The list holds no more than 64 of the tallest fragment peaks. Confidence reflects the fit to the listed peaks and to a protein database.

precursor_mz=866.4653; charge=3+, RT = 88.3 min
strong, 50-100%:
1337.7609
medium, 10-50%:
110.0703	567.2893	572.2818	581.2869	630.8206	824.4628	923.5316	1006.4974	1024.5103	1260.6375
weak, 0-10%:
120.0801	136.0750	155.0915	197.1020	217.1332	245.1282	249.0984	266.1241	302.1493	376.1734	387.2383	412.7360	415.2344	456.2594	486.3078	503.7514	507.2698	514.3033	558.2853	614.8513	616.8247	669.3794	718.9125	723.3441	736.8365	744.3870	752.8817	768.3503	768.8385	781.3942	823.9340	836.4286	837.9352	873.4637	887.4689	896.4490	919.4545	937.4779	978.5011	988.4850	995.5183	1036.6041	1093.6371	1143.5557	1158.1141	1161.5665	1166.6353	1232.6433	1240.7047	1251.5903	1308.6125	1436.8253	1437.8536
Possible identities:
  HQQLSELTSHVPFGIVPSLAPSPR (confidence 0.99)
Elemental formula: C117H185N33O34 | Mass error: -0.8 ppm | Bond coverage: 14 of 23 | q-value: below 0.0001 | Protein: Protein TRIGALACTOSYLDIACYLGLYCEROL 4, chloroplastic (KIW84_046252, A0A9D5AVA2) | Taxon: Pisum sativum | Order not shown by the fragments: H1-Q2, Q3-L4, S5-E6, P17-A20, P21-R24
Peak labels: 1337.7609: y13, 824.4628: y8, 581.2869: b10++, 110.0703: imm H, 630.8206: b11++, 572.2818: b10-H2O++, 1024.5103: b9, 923.5316: y9, 1006.4974: b9-H2O, 1260.6375: b11, 1093.6371: y11, 266.1241: b2, 1161.5665: b10, 937.4779: b8, 837.9352: b15++, 302.1493: internal PFG, 514.3033: internal PFGIV, 415.2344: internal PFGI, 836.4286: b7, 1240.7047: y12, 723.3441: b6, 503.7514: b9-H2O++, 887.4689: b16++, 1232.6433: a11, 781.3942: b14++, 1436.8253: y14, 669.3794: y13++, 120.0801: imm F, 507.2698: b4, 1166.6353: y22++, 456.2594: y4, 1143.5557: b10-H2O, 217.1332: internal PF-CO, 718.9125: y14++, 249.0984: b2-NH3, 245.1282: internal PF, 376.1734: b3-H2O, 412.7360: y8++, 1158.1141: y22-NH3++, 752.8817: b13++

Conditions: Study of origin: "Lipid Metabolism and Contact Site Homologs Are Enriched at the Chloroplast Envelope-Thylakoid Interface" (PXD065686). Species sampled: Lathyrus oleraceus. Experimental condition: material: chloroplast membrane fraction; extract: sucrose gradient membrane fraction, in-gel tryptic digest. The proteins underwent trypsin digestion. What were the spectra measured on? Orbitrap Eclipse.